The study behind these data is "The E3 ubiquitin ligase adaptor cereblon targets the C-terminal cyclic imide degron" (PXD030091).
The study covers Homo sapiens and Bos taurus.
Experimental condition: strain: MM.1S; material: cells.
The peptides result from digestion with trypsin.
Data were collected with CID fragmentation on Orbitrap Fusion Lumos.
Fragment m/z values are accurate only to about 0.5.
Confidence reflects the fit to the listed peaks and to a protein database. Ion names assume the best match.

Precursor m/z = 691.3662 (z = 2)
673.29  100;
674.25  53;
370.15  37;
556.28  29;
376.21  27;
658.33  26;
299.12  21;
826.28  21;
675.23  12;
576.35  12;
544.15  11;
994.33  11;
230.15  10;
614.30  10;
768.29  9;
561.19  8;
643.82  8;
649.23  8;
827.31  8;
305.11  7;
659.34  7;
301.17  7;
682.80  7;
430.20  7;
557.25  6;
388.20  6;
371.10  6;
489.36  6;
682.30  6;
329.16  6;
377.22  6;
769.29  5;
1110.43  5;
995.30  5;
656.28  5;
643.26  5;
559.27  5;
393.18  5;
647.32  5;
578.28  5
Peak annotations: {"556.28": "y6", "768.29": "y8 +PD", "994.33": "y10 +PE", "301.17": "b1 +(tmt)-A", "388.20": "b2 +S", "614.30": "b4 +PE", "826.28": "b6 +PD", "1110.43": "b10", "370.15": "b2-H2O", "682.30": "precursor-H2O^2", "557.25": "y6 M+1", "769.29": "y8 M+1", "827.31": "b6 M+1", "995.30": "y10 M+1"}
Peptide: (tmt)-ASPEPDAAAAPR [highly likely]
PTMs: a TMT 6/10/11-plex tag on the N-terminus
Chemical formula: C56[13C]4H97N16[15N]O20
Precursor error: -1.6 ppm
Intensity explained: 30%
Organism: Homo sapiens
Observed mass: 1380.718 Da
Residues the ladder does not order: P3-E4, P5-D6, P11-R12